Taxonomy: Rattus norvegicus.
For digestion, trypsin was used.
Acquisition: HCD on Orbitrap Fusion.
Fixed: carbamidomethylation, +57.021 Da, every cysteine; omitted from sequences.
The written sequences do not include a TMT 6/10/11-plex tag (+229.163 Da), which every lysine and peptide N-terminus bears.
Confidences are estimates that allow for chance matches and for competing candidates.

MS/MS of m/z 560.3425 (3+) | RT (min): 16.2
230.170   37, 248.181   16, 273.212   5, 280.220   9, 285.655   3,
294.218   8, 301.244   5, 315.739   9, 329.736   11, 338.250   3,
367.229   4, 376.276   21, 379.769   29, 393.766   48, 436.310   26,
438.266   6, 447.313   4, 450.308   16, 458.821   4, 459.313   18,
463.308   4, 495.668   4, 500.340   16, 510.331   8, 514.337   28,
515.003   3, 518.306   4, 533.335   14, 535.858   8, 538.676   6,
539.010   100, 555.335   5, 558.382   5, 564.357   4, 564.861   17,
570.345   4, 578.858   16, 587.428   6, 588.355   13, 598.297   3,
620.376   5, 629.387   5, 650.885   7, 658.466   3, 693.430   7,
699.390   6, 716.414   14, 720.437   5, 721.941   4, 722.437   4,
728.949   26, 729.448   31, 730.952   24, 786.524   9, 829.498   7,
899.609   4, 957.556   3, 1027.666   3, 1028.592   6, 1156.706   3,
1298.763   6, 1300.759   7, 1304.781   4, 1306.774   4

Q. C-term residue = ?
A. Residue: lysine (K).

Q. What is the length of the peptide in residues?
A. The peptide has 8 residues.

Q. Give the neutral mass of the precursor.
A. Using (m/z − 1.00728) × 3, the mass is 1678.006 Da.

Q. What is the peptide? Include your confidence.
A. KAQIQEM[+15.9949]K - 99%

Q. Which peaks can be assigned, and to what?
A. cleaved tag = 230.17, b1(2+) = 294.22, b2(2+) = 329.74, y1 = 376.28, b3(2+) = 393.77, b4(2+) = 450.31, y2-CH4SO = 459.31, b5(2+) = 514.34, precursor-CH4SO(3+) = 539.01, b6-NH3(2+) = 570.35, b6(2+) = 578.86, b1 = 587.43, y3-CH4SO = 588.36, b2 = 658.47, y4-CH4SO = 716.41, b3 = 786.52, y5-CH4SO = 829.50, b4 = 899.61, y6-CH4SO = 957.56, b5 = 1027.67, y7-CH4SO = 1028.59, b6 = 1156.71

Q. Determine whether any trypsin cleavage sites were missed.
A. Cleavage did not occur after K1; the total is 1.